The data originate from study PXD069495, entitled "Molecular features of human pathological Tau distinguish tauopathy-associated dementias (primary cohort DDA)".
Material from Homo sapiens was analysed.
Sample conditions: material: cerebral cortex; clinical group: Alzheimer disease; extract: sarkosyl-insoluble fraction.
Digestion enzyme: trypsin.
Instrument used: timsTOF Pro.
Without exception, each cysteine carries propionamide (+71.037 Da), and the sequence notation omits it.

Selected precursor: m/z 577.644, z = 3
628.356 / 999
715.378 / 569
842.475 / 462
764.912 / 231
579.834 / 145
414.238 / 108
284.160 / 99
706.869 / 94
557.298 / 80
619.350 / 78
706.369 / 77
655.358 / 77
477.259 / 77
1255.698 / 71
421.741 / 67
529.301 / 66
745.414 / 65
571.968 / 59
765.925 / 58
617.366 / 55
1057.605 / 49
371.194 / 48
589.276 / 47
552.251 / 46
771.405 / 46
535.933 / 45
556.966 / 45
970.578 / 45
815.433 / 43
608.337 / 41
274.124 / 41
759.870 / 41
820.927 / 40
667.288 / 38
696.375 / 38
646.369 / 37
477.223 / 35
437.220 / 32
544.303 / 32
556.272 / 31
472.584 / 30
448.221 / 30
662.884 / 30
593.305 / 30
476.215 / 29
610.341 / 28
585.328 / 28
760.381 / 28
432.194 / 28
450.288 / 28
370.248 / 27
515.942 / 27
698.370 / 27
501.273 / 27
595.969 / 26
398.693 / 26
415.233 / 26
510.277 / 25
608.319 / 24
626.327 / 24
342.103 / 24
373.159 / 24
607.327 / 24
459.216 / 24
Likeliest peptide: TTVCPTSKPQTQGLAK
Certainty: 99%
Not ruled out: none close
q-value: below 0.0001 | Cleavage: one end was not made by the enzyme | Residues whose order the peaks leave open: T11-K16
Fragment annotation:
274.124: int VC
284.160: b3-H2O
370.248: y4-H2O
414.238: int PTSK
421.741: y8²⁺
448.221: a4
476.215: b4
510.277: y14³⁺
529.301: y10²⁺
571.968: prec-NH3³⁺
579.834: y11²⁺
617.366: y6
619.350: y12-H2O²⁺
628.356: y12²⁺
706.369: y13-H2O²⁺
706.869: y13-NH3²⁺
715.378: y13²⁺
745.414: y7
764.912: y14²⁺
815.433: y15²⁺
842.475: y8
970.578: y9
1057.605: y10
1255.698: y12